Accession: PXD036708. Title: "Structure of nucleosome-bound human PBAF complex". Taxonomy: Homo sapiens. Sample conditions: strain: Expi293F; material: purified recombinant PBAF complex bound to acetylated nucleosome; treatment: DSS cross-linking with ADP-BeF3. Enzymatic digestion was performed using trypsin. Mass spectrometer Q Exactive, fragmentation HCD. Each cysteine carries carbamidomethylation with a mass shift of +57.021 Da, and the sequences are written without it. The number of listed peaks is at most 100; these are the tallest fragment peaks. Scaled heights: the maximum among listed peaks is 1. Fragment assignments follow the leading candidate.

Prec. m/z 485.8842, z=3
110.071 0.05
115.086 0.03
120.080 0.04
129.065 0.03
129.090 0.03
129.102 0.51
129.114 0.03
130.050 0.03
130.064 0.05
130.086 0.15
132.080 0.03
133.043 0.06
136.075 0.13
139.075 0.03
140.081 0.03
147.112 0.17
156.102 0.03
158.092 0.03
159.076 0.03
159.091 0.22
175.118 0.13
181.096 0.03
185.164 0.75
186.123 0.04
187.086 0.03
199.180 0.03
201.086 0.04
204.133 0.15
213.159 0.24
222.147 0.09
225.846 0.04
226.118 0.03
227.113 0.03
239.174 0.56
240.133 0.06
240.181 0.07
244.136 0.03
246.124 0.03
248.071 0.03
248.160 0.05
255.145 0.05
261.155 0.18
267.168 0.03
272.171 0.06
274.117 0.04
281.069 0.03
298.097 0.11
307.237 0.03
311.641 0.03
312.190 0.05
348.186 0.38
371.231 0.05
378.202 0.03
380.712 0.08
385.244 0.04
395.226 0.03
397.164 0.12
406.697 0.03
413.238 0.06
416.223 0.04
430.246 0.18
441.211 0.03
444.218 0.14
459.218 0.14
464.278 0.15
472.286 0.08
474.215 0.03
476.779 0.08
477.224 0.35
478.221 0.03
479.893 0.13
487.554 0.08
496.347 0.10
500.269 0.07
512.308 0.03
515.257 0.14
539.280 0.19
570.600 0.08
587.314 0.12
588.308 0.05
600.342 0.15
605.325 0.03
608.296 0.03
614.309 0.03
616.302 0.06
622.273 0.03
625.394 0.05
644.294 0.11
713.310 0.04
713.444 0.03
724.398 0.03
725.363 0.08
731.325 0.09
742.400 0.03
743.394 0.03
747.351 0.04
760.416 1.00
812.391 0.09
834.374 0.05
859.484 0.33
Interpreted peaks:
imm(H)	110.07
imm(R)	129.11
a1	133.04
y1-NH3	158.09
y1	175.12
y2-NH3	255.15
y2	272.17
b2	298.10
b5++	311.64
b3	397.16
y4	472.29
y5	587.31
b5	622.27
y7	834.37
Peptide: CHVPQSCDSLPR [fairly high, 90%]
Theoretical neutral mass: 1454.6395 Da
Error: -6.0 ppm
Intensity explained: 9%
Bond coverage: 7 of 11
Cleavage: one end was not made by the enzyme
Order not shown by the fragments: C1-H2, P4-Q5, S6-C7, S9-L10